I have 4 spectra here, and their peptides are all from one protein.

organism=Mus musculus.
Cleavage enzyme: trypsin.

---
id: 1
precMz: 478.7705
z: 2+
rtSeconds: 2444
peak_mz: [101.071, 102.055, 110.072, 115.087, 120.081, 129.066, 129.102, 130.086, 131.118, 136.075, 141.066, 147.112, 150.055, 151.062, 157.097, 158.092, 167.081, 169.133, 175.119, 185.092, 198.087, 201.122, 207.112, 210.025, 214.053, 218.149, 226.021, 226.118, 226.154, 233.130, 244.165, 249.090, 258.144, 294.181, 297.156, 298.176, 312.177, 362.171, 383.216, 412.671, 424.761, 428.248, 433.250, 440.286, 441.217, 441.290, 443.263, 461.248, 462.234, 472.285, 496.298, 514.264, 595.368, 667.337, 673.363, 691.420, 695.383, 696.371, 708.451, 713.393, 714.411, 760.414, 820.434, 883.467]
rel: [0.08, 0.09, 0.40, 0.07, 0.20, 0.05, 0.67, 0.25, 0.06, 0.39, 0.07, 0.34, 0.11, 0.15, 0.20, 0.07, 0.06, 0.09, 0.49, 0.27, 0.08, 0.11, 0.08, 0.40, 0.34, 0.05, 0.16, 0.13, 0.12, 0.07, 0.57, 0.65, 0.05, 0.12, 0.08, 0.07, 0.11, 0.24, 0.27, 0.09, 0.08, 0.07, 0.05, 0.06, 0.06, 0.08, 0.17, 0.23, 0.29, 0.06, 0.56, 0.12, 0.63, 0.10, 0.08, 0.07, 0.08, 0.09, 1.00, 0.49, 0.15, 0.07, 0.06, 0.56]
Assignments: 175.119 [y1 +R]; 312.177 [y2 +H]; 383.216 [y3 +A]; 496.298 [y4 +I]; 595.368 [y5 +V]; 708.451 [y6 +L]; 428.248 [y7^2 +M(ox)]; 249.090 [b2 +TM(ox)]; 362.171 [b3 +L]; 461.248 [b4 +V]; 158.092 [y1-NH3]; 691.420 [y6-NH3]; 185.092 [b2-CH4SO]; 298.176 [b3-CH4SO]; 433.250 [a4]; 110.072 [immonium H]
Leading candidate: TM(ox)LVIAHR, probability 99%

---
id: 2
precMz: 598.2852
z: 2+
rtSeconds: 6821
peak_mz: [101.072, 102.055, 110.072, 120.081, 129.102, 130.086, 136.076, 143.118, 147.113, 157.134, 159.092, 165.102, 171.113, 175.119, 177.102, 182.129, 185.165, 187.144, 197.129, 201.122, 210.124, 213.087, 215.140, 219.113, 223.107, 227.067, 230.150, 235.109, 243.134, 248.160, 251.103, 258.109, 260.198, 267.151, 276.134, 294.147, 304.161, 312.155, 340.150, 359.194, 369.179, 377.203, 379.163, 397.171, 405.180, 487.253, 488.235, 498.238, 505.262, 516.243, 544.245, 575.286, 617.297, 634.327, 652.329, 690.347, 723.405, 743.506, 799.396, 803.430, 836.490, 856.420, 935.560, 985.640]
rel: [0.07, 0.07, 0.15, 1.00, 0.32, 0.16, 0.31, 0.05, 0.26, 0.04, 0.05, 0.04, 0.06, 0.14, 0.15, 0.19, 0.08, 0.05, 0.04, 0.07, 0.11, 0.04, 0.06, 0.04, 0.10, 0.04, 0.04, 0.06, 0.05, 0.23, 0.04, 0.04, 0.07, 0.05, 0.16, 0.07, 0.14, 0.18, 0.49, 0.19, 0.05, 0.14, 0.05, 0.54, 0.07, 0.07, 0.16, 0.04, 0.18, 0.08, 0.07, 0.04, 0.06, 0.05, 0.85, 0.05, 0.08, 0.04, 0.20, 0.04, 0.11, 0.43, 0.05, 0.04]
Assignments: 147.113 [y1 +K]; 248.160 [y2 +T]; 377.203 [y3 +E]; 505.262 [y4 +Q]; 652.329 [y5 +F]; 799.396 [y6 +F]; 856.420 [y7 +G]; 227.067 [b2 +(pyro)-QD]; 340.150 [b3 +L]; 397.171 [b4 +G]; 544.245 [b5 +F]; 129.102 [y1-H2O]; 130.086 [y1-NH3]; 230.150 [y2-H2O]; 359.194 [y3-H2O]; 487.253 [y4-H2O]; 488.235 [y4-NH3]; 379.163 [b4-H2O]; 312.155 [a3]; 369.179 [a4]; 516.243 [a5]; 143.118 [int. LG-CO]; 171.113 [int. LG]; 258.109 [int. QE]; 276.134 [int. FQ]; 405.180 [int. FQE]; 101.072 [immonium Q]; 102.055 [immonium E]; 120.081 [immonium F]
Leading candidate: (pyro)-QDLGFFQETK, probability 99%

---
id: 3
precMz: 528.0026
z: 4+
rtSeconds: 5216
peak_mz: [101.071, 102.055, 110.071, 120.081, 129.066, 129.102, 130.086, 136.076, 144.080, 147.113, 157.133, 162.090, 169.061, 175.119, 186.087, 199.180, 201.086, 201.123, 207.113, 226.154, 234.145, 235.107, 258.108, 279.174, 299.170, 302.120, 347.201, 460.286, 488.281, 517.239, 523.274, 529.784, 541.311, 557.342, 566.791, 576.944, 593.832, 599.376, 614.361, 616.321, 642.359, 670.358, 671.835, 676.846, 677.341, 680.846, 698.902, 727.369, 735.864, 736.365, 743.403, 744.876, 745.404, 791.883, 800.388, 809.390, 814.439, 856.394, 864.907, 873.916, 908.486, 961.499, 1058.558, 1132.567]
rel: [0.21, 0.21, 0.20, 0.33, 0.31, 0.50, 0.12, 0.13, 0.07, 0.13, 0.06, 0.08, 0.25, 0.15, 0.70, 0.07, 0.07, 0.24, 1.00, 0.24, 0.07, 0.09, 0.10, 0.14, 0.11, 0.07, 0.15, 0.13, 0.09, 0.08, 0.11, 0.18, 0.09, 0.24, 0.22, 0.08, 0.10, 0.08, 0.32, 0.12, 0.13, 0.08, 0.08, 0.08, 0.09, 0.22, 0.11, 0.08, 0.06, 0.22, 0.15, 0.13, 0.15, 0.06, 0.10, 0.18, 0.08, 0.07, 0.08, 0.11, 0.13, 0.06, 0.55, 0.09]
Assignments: 175.119 [y1 +R]; 488.281 [y4 +ALE]; 908.486 [y7 +YKE]; 523.274 [y8^2 +H]; 1132.567 [y9 +S]; 566.791 [y9^2]; 616.321 [y10^2 +V]; 680.846 [y11^2 +E]; 744.876 [y12^2 +Q]; 809.390 [y13^2 +E]; 873.916 [y14^2 +E]; 235.107 [b2 +SF]; 671.835 [y11-H2O^2]; 735.864 [y12-H2O^2]; 736.365 [y12-NH3^2]; 800.388 [y13-H2O^2]; 864.907 [y14-H2O^2]; 207.113 [a2]; 258.108 [int. GAE]; 101.071 [immonium Q]; 102.055 [immonium E]; 110.071 [immonium H]; 120.081 [immonium F]; 136.076 [immonium Y]
Leading candidate: SFGAEEQEVSHYKEALER, probability 99%
Likely co-fragmented peptide: GQLPKPFAEGPLATR, charge 3, m/z 527.96; its peaks: 186.087 [b2]; 299.170 [b3]; 347.201 [y3]; 460.286 [y4]; 557.342 [y5]; 614.361 [y6]; 743.403 [y7]; 814.439 [y8]; 1058.558 [y10]

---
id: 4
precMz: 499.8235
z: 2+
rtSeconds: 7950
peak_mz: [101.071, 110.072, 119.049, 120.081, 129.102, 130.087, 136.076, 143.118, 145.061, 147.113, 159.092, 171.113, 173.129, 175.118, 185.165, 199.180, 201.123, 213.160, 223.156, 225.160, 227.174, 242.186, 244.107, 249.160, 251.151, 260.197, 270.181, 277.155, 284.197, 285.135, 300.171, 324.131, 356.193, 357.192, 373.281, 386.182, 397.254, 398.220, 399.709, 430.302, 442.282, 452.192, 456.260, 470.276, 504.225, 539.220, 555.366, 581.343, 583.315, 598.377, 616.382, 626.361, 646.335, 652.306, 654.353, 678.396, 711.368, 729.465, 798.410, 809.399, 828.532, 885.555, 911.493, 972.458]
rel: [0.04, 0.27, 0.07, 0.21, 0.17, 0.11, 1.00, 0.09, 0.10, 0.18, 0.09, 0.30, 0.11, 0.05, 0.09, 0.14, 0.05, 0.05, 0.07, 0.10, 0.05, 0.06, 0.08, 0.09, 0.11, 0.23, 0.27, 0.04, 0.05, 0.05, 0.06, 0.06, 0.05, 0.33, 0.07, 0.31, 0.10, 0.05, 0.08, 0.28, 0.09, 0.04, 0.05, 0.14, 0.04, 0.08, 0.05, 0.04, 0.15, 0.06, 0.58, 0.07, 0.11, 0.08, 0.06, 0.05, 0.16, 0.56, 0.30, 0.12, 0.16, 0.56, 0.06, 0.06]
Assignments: 147.113 [y1 +K]; 260.197 [y2 +L]; 373.281 [y3 +L]; 430.302 [y4 +G]; 616.382 [y5 +W]; 729.465 [y6 +L]; 828.532 [y7 +V]; 885.555 [y8 +G]; 171.113 [b2 +LG]; 270.181 [b3 +V]; 626.361 [b6 +LWG]; 129.102 [y1-H2O]; 130.087 [y1-NH3]; 143.118 [a2]; 242.186 [a3]; 284.197 [int. GLL]; 357.192 [int. LWG]; 456.260 [int. GVLW]; 470.276 [int. LWGL]; 159.092 [immonium W]
Leading candidate: LGVLWGLLK, probability 99%

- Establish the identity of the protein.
  Antigen peptide transporter 2 (Tap2, P36371).

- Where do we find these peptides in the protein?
  LGVLWGLLK (46-54), QDLGFFQETK (235-244), SFGAEEQEVSHYKEALER (343-360), TMLVIAHR (654-661).

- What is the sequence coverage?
  45 of its 702 residues (6%).